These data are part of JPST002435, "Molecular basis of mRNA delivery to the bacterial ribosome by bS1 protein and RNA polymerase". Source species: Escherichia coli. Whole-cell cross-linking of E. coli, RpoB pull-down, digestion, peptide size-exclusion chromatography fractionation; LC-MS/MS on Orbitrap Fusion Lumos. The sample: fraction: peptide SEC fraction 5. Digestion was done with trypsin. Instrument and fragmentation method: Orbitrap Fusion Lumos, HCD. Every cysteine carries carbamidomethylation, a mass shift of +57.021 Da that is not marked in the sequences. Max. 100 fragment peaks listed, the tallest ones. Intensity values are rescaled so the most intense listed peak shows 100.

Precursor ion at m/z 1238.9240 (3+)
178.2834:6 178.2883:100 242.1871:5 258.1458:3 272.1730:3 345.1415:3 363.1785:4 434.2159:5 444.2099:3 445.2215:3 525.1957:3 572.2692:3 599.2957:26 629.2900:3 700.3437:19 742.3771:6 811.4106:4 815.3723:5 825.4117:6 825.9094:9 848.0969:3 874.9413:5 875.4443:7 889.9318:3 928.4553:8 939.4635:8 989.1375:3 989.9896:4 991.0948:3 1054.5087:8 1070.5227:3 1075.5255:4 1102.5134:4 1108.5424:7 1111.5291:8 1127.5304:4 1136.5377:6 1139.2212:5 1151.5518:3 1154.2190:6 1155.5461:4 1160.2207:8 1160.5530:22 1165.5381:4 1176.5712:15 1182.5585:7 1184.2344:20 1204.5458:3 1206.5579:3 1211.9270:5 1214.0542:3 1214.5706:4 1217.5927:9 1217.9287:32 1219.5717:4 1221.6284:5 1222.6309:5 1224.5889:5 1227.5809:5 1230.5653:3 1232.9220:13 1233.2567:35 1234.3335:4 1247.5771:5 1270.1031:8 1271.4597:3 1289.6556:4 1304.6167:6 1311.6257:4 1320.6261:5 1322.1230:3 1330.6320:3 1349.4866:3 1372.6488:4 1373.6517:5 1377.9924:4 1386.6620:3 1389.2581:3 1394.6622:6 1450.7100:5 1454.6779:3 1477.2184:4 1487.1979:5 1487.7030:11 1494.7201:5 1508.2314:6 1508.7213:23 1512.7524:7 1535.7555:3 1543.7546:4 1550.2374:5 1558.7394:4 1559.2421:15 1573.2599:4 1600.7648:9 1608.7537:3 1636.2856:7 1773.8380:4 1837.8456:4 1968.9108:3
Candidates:
#1 VASGEAGGITQHIGAYHVETENGM[Oxidation]ITFLDTPGHAAF, secure, 99%
Molecular formula: C163H244N44O54S | Calculated mass: 3713.7420 Da | Precursor error: +2.2 ppm | Explained intensity: 52% | Bonds covered: 24 of 35 | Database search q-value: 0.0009 | Species: Escherichia coli | Cleavage: one end was not made by the enzyme | Residues the ladder does not order: V1-S3, G4-E5, T10-Q11, G14-Y16, G23-M24, P31-G32, H33-F36
Marked peaks: 258.1458 is b3; 345.1415 is int. TEN; 363.1785 is int. PGHA; 434.2159 is int. PGHAA; 444.2099 is b5; 445.2215 is y4; 572.2692 is b7; 599.2957 is y6; 629.2900 is b8; 700.3437 is y7; 742.3771 is b9; 815.3723 is y8; 825.4117 is b17^2; 825.9094 is b17^2+i; 874.9413 is b18^2; 875.4443 is b18^2+i; 928.4553 is y9; 939.4635 is b19^2; 989.9896 is b20^2; 1054.5087 is b21^2; 1075.5255 is y10; 1108.5424 is b12; 1111.5291 is b22^2; 1176.5712 is y11; 1204.5458 is b24-H2O^2; 1217.5927 is precursor-CH4SO^3; 1217.9287 is precursor-CH4SO^3+i; 1221.6284 is b13; 1222.6309 is b13+i; 1232.9220 is precursor-H2O^3; 1233.2567 is precursor-NH3^3; 1247.5771 is y23^2; 1270.1031 is b25^2; 1289.6556 is y12; 1311.6257 is b26-H2O^2; 1320.6261 is b26^2; 1372.6488 is y25^2; 1450.7100 is b28^2; 1487.1979 is y27^2; 1487.7030 is y27^2+i; 1512.7524 is b16; 1543.7546 is y28^2; 1550.2374 is b30-NH3^2; 1558.7394 is b30^2; 1559.2421 is b30^2+i; 1600.7648 is y30^2; 1636.2856 is y31^2; 1837.8456 is y17